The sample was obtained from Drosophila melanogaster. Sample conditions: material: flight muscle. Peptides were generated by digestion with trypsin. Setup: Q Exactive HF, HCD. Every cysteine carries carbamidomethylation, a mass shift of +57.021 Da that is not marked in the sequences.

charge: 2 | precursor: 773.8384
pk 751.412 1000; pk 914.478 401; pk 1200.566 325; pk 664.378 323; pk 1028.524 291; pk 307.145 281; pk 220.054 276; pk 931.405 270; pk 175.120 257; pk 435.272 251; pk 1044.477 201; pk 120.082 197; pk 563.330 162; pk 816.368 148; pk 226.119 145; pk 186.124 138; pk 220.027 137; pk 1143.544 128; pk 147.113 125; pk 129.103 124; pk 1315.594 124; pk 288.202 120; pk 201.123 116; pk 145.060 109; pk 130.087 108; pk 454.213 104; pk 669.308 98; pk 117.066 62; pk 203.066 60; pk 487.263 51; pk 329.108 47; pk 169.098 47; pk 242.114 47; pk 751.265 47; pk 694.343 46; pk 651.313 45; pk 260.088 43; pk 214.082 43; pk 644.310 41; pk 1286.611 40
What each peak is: 175.120 [y1] | 288.202 [y2] | 435.272 [y3] | 563.330 [y4] | 664.378 [y5] | 751.412 [y6] | 914.478 [y7] | 1028.524 [y8] | 1143.544 [y9] | 1200.566 [y10] | 1315.594 [y11] | 145.060 [b2] | 214.082 [b3-H2O] | 329.108 [b4-H2O] | 117.066 [a2] | 203.066 [internal SD] | 260.088 [internal SDG] | 120.082 [F immonium]
Candidates: {"GSSDGDNYSTQFLR": "strong, 90%"}
Chemical formula: C64H95N19O26; Calculated monoisotopic mass: 1545.6696 Da; Error: -4.7 ppm; Explained intensity: 60%; Order not shown by the fragments: G1-S2